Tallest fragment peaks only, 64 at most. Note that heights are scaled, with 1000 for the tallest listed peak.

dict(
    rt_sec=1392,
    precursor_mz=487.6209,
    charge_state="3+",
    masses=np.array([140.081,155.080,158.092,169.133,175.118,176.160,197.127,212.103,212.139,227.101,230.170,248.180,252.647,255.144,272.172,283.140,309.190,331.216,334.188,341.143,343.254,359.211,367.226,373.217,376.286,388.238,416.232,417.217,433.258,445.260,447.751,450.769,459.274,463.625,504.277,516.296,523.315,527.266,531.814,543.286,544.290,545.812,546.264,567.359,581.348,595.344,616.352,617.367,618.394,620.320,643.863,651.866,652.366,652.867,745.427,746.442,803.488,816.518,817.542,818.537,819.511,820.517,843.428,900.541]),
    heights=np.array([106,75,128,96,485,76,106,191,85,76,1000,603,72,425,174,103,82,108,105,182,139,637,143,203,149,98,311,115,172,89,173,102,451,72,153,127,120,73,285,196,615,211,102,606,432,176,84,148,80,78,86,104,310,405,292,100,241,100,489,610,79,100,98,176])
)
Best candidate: [TMT6plex]-GEQPPRPVVPR
Reliability: 99%
Modified residues: a TMT 6/10/11-plex tag on the N-terminus; Molecular formula: C62[13C]4H110N19[15N]O17; Theoretical neutral mass: 1459.8462 Da; Error: -3.7 ppm; Matched intensity: 39%; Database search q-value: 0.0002; Source protein: Zinc finger protein 48 (ZNF48, Q96MX3); Position in protein: 244-254; Stretches of unproven order: G1-E2, P5-R6, P7-V8
Assignments: y1-NH3 (158.092) | y1 (175.118) | intact tag (230.170) | y2-NH3 (255.144) | y2 (272.172) | a2 (388.238) | b2 (416.232) | b6++ (447.751) | y8-NH3++ (450.769) | a3 (516.296) | y9++ (523.315) | b3-NH3 (527.266) | b3 (544.290) | b8++ (545.812) | y5 (567.359) | b9++ (595.344) | b10++ (643.863) | y7-NH3 (803.488) | y7 (820.517) | y8-NH3 (900.541)

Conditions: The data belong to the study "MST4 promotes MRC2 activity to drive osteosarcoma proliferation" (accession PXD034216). Derived from Homo sapiens. Cell pellets lysed in SDT buffer, FASP trypsin digestion, TMT 6-plex labelling, high-pH reverse-phase fractionation, nanoLC C18 separation, Orbitrap data-dependent top10 HCD acquisition in positive mode. Sample conditions: strain: SaOS-2; material: osteosarcoma cells; tmt mix: MST4 overexpression and empty vector control, three replicates each. The protein sample was treated with trypsin for digestion. Acquisition: HCD on Orbitrap Fusion.